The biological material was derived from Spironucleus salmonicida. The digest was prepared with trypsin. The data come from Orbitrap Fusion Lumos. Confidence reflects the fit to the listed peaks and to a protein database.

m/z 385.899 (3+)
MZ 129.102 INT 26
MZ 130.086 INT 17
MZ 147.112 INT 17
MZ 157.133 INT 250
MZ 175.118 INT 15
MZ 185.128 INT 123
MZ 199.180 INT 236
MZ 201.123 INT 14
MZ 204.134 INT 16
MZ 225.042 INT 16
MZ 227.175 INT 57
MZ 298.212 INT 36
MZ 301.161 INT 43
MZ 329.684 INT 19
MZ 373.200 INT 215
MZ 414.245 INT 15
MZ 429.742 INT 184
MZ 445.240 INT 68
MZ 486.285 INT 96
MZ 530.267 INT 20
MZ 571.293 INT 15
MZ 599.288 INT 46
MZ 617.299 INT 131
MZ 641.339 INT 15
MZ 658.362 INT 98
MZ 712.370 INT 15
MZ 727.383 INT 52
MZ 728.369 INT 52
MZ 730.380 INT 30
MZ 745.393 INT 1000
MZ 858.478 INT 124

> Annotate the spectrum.
| m/z | ion |
|---|---|
| 129.10 | y1-H2O |
| 130.09 | y1-NH3 |
| 147.11 | y1 |
| 157.13 | a2 |
| 185.13 | b2 |
| 199.18 | int. LL-CO |
| 201.12 | int. IS |
| 204.13 | y2 |
| 227.18 | int. LL |
| 298.21 | b3 |
| 301.16 | int. SGR |
| 329.68 | y7²⁺ |
| 373.20 | y8²⁺ |
| 414.25 | int. ISGR |
| 429.74 | y9²⁺ |
| 445.24 | y5 |
| 486.29 | y10²⁺ |
| 641.34 | y7-NH3 |
| 658.36 | y7 |
| 727.38 | y8-H2O |
| 728.37 | y8-NH3 |
| 745.39 | y8 |
| 858.48 | y9 |

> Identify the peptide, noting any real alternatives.
* ALLISGRPGSGK (99%)

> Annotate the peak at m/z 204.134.
You are looking at y2 at m/z 204.134, which corresponds to the last 2 residues (GK), charge 1+.

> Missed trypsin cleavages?
Zero missed sites.